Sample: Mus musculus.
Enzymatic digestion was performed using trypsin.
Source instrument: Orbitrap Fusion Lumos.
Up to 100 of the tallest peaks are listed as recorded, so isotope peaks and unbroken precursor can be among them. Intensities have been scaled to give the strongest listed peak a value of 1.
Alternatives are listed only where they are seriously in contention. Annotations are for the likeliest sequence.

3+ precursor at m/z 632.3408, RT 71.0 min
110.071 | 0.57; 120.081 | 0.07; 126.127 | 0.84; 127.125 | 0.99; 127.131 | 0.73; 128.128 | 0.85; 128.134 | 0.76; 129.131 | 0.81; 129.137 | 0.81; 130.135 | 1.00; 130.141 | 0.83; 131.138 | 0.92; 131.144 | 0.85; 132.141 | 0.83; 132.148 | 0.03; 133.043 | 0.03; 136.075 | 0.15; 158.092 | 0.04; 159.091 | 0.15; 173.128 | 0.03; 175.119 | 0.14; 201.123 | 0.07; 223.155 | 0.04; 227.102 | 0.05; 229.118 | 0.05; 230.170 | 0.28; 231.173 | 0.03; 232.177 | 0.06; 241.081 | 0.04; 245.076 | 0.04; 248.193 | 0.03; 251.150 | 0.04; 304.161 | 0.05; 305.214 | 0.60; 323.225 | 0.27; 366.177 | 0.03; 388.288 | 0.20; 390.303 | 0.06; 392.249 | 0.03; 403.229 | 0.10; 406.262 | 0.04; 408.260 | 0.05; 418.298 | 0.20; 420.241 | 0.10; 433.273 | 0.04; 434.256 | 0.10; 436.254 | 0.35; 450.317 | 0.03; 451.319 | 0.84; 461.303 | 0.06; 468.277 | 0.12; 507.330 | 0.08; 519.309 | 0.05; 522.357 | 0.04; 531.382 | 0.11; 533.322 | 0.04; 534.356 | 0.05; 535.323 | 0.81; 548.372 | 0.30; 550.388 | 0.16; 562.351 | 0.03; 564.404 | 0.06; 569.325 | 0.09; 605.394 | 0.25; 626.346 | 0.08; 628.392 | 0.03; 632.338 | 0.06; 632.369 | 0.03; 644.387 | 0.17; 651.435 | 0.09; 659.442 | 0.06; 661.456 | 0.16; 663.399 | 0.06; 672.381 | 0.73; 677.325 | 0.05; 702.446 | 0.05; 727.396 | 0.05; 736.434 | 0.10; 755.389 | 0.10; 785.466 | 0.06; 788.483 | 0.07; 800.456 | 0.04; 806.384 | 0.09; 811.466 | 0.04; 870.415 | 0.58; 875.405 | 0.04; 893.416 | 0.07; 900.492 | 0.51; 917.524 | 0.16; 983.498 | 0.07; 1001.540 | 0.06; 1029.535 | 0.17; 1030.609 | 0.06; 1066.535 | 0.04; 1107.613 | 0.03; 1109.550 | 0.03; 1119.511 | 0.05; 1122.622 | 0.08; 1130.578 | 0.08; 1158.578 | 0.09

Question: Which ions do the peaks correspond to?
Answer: y1 +K[+304.2071] = 451.32; y2 +V = 550.39; y3 +T = 651.44; y4 +C[+57.0215] = 811.47; b1 +[+304.2071]-Y = 468.28; b2 +T = 569.33; b3 +G = 626.35; b4 +E = 755.39; b5 +D = 870.42; b6 +L = 983.50; y7-H2O = 1122.62; b7-H2O = 1066.54; a4 = 727.40; p^3 = 632.34; imm(C(cam)) = 133.04; imm(Y) = 136.08; tag ion = 305.21; reporter ion = 126.13; reporter ion = 127.13; reporter ion = 127.13; reporter ion = 128.13; reporter ion = 128.13; reporter ion = 129.13; reporter ion = 129.14; reporter ion = 130.14; reporter ion = 130.14; reporter ion = 131.14; reporter ion = 131.14; reporter ion = 132.14; reporter ion = 132.15

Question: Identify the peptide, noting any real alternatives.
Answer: [+304.2071]-YTGEDLTC[+57.0215]TVK[+304.2071] - very strong, 99%
Apparently also in the isolation window: [+304.2071]-MVHIDEEMGPK[+304.2071] [z=3] - b2 = 535.32; y2 = 548.37; y3 = 605.39; b3 = 672.38; y4 = 736.43; b4 = 785.47; b5 = 900.49; b6 = 1029.54; y7 = 1109.55; b7 = 1158.58